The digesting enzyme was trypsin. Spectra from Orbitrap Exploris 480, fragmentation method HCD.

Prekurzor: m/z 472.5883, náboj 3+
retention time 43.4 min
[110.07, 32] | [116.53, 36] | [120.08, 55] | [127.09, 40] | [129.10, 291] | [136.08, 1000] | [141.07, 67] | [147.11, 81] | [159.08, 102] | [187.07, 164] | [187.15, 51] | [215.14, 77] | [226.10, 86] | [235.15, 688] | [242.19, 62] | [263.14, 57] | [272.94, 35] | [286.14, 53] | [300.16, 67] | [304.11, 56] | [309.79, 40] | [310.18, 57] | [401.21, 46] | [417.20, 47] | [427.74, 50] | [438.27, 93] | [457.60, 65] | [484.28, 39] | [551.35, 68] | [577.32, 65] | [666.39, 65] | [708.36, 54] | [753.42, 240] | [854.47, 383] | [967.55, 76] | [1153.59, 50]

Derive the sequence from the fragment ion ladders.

Neutral precursor mass: 1414.743 Da, from m/z 472.5883 at charge 3+.

The y series is read from the C-terminus and starts from water plus a proton (19.018):
y1 147.11: +128.09 = K
y2 310.18: +163.07 = Y
y3 438.27: +128.09 = K
y4 551.35: +113.08 = L/I
y5 666.39: +115.04 = D
y6 753.42: +87.03 = S
y7 854.47: +101.05 = T
y8 967.55: +113.08 = L/I
Difference between MH+ and the last y ion: 448.20 = a stretch of undetermined residues

Reading, N- to C-terminus: [gap 448.20]LTSDLKYK (unresolved stretches are given as masses). L = Leu or Ile.

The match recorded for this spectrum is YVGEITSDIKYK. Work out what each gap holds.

YVGE weighs 448.196, for the gap of 448.20.
Whole peptide: calculated 1414.734 Da, measured 1414.743.

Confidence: 99%
Peak labels:
y1 147.11
y2 310.18
y3 438.27
y4 551.35
y5 666.39
y6 753.42
y7 854.47
y7++ 427.74
y8 967.55
y8++ 484.28
y10 1153.59
b2 263.14
y1-H2O 129.10
a2 235.15
internal GE-CO 159.08
internal GE 187.07
internal IT-CO 187.15
internal IT 215.14
internal IK 242.19
internal VGE 286.14
internal GEI 300.16
internal GEIT 401.21
internal ITSD 417.20
Y immonium 136.08